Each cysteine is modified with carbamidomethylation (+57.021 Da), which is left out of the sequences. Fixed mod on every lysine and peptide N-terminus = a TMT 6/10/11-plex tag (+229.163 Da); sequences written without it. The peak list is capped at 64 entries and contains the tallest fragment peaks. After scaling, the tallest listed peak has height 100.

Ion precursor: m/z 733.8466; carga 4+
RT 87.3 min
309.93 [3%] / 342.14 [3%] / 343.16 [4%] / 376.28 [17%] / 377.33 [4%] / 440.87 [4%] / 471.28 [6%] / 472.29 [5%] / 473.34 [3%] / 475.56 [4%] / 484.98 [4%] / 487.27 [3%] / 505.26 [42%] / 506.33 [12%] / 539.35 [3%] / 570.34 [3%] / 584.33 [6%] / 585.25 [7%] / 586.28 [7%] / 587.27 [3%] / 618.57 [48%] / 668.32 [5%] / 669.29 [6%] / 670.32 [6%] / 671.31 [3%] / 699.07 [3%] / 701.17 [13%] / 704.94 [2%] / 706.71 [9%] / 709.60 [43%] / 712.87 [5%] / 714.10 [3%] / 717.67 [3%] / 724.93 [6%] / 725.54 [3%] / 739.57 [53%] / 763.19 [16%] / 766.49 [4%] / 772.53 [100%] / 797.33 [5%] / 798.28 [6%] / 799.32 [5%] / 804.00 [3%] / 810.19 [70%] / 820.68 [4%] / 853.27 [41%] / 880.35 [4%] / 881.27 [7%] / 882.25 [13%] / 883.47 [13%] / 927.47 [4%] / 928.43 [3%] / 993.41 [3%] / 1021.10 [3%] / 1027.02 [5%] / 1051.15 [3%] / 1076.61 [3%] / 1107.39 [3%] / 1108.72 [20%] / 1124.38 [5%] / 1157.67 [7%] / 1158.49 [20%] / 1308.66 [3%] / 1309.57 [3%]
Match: RES(ph)VVSGDDRAEEDMDDVLEK, probability 75%; RESVVS(ph)GDDRAEEDMDDVLEK, probability 25%
From protein: Microtubule-associated protein 1B (Map1b, P14873)
Residues: 987-1007
Species: Mus musculus
Measured neutral mass: 2931.357 Da
Peak identities under the best match: 772.53 b18+++ | 810.19 b19+++ | 739.57 b17+++ | 618.57 y3+ | 709.60 parent-H3PO4++++ | 505.26 y2+ | 853.27 b20+++ | 1108.72 b17++ | 376.28 y1+ | 763.19 b4-H2O+ | 701.17 b16+++ | 506.33 y2+ 13C | 706.71 b17-H3PO4+++ | 584.33 b3-H3PO4+ | 1027.02 y16++ | 377.33 y1+ 13C | 880.35 b5+ | 1051.15 b16++ | 993.41 b15++ | 1076.61 y17++

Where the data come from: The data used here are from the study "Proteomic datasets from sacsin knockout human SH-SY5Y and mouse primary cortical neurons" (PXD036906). Species of origin: Mus musculus. The peptides result from digestion with trypsin. Fragmentation | CID. Fragments were measured at unit resolution, so match them within 0.5 m/z.